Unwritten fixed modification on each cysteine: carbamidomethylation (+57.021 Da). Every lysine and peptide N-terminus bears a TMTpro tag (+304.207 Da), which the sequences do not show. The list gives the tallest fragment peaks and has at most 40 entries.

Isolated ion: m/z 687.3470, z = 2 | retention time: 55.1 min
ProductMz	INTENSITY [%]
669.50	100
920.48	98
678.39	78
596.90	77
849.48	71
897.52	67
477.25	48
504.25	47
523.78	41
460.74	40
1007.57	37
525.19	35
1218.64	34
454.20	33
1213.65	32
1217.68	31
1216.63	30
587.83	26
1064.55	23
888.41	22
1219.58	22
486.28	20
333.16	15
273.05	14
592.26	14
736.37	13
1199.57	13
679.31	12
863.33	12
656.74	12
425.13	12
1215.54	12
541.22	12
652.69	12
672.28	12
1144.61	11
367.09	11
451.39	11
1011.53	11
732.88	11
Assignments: b7 (920.48) | p-H2O^2+ (678.39) | b6 (849.48) | b8 (1007.57) | y5 (525.19) | y4 (454.20) | b9 (1064.55) | b3 (592.26) | b5 (736.37) | y3 (367.09)
Best hit: TDASGLASGQY - very high
PTMs: only the fixed ones
Error: -0.0 ppm
Explained intensity: 33%
Bonds covered: 6 of 10
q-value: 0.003
Protein's organism: Streptomyces formicae
Observed mass: 1372.679 Da
Cleavage: one end was not made by the enzyme
Order taken from the database: T1-A3, S4-G5, Q10-Y11

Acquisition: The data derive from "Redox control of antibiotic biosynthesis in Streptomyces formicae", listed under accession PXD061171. Taxonomy: Streptomyces formicae. Conditions of this sample: material: whole-cell biomass; medium: SFM agar; time: 5 days growth. Protein digestion was performed with trypsin. The mass spectrometer used was Orbitrap Eclipse, with CID as the fragmentation method. Low-resolution MS/MS; allow 0.5 m/z on fragment masses.